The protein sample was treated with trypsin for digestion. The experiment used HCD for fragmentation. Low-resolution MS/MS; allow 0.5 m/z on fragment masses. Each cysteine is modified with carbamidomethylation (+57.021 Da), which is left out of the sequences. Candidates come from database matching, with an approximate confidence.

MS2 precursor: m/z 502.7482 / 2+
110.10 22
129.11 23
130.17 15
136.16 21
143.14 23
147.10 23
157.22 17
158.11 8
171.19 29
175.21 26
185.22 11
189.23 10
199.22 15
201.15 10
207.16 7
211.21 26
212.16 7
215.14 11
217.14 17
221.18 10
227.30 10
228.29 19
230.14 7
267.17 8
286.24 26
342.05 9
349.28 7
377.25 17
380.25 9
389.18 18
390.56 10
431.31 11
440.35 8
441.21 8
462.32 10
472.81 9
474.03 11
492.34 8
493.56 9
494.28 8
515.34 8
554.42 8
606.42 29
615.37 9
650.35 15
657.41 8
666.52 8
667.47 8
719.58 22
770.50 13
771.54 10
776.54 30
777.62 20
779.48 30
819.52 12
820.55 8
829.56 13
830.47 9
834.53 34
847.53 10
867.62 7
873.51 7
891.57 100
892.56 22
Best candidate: LGDLNDTEK
Confidence: firm, 99%
Competing matches: nothing close
Elemental formula: C41H69N11O18
Backbone bonds with an ion: 7 of 8
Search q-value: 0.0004
From protein: Uncharacterized protein (DR_1768, Q9RTJ4)
Residues: 80-88
Taxon: Deinococcus radiodurans
Observed mass: 1003.482 Da
Peak identities:
ion	m/z
y1	147.10
y3	377.25
y4	492.34
y5	606.42
y6	719.58
y7	834.53
y8	891.57
b2	171.19
b3	286.24
y8-H2O	873.51
a2	143.14
y8 isotope	892.56